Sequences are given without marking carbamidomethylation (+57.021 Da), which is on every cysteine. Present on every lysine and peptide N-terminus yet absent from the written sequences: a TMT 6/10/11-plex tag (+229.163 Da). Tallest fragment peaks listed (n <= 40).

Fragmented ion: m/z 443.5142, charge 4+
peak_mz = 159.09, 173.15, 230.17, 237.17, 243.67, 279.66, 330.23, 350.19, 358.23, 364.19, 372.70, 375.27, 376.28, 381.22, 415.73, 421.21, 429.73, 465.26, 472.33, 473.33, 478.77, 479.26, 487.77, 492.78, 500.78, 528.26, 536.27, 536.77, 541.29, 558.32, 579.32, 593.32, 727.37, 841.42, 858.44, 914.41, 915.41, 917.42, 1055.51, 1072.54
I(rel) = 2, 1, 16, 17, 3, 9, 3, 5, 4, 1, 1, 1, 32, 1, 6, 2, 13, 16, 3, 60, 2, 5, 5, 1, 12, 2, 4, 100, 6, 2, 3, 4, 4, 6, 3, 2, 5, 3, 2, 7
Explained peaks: b7++ (536.77), y2 (473.33), y1 (376.28), y2++ (237.17), whole tag (230.17), b5++ (429.73), b3++ (279.66), b7 (1072.54), b3-NH3 (541.29), b5-NH3 (841.42), b6++ (479.26), b4-NH3 (727.37), b8++ (593.32), b5 (858.44), immonium W (159.09), b3 (558.32), b5-NH3++ (421.21), b7-NH3++ (528.26), b7-NH3 (1055.51), b4++ (372.70), b4-NH3++ (364.19)
Likeliest peptide: GRDWNVDLIPK
Posterior probability: 99%
Formula: C75[13C]8H133N19[15N]2O21; Error: +4.7 ppm; Share of listed intensity explained: 79%; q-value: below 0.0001

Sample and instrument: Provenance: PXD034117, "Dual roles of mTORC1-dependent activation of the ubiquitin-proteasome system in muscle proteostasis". Organism: Mus musculus. Experimental condition: material: skeletal muscle. The protein sample was treated with trypsin for digestion. The experiment used Q Exactive HF as its mass spectrometer.